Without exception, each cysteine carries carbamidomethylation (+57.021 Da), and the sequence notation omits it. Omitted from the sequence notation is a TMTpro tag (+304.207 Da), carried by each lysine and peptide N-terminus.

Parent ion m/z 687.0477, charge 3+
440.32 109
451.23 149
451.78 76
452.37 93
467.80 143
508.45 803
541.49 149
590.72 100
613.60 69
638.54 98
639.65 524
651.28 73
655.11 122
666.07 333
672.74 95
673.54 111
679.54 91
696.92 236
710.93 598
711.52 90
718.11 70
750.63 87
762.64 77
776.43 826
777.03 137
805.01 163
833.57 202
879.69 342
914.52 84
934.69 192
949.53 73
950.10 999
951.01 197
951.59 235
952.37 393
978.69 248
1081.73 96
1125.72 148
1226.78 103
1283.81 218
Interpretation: FQVAEVFTGHMGK 99%
Elemental formula: C82[13C]14H149N19[15N]4O24S | Theoretical neutral mass: 2058.1218 Da | Precursor mass error: -0.2 ppm | Bond coverage: 9 of 12 | Neutral mass: 2058.121 Da | Specificity: one end was not made by the enzyme | Order not fixed by the main ion series: F1-V3, G12-K13
Labelled peaks: y2 at 508.45; y3 at 639.65; y5 at 833.57; y6 at 934.69; y6(2+) at 467.80; y7 at 1081.73; y7(2+) at 541.49; b3 at 679.54; b4 at 750.63; b5 at 879.69; b5(2+) at 440.32; b6 at 978.69; b7 at 1125.72; b8 at 1226.78; b9 at 1283.81; b10(2+) at 710.93; y4 or b11(2+) at 776.43

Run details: In terms of species, the sample is from Mus musculus. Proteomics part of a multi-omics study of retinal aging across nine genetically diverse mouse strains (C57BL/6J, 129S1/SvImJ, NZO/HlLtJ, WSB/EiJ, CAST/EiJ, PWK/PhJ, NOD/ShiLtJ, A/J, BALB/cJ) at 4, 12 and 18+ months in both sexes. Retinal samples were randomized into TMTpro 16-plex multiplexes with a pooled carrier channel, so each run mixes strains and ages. Proteins were subjected to digestion with trypsin. For these measurements the instrument was Orbitrap Eclipse and fragmentation was done by CID. The fragment scans are low resolution (about ±0.5 m/z).